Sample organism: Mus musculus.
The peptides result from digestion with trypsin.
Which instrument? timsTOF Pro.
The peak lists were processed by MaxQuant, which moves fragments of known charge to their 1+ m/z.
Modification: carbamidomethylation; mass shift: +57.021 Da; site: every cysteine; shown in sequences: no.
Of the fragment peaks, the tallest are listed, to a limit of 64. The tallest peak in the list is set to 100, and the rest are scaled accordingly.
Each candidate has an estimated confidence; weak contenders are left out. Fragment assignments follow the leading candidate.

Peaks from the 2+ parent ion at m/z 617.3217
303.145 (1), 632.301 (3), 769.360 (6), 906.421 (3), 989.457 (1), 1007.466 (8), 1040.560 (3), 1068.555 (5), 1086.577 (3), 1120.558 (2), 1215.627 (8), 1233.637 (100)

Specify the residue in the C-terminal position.
Phenylalanine [F].

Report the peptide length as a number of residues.
The peptide has 9 residues.

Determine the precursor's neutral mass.
1232.629 Da; that is (m/z − 1.00728) times 2.

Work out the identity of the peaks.
ion	m/z
y2+	303.15
y4+	632.30
y5+	769.36
y6+	906.42
y7-H2O+	989.46
y7+	1007.47
a8+	1040.56
b8+	1068.56
y8+	1120.56
parent+	1233.64

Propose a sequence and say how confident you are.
{"LLTHHK[hydroxyisobutyryl]DHF": "probable, 90%"}

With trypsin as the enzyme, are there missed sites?
No, none.

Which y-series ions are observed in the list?
y2, y4, y5, y6, y7 and y8.

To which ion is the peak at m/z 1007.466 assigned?
m/z 1007.466 is identified as y7+, representing the last 7 residues (THHKDHF), charge 1+.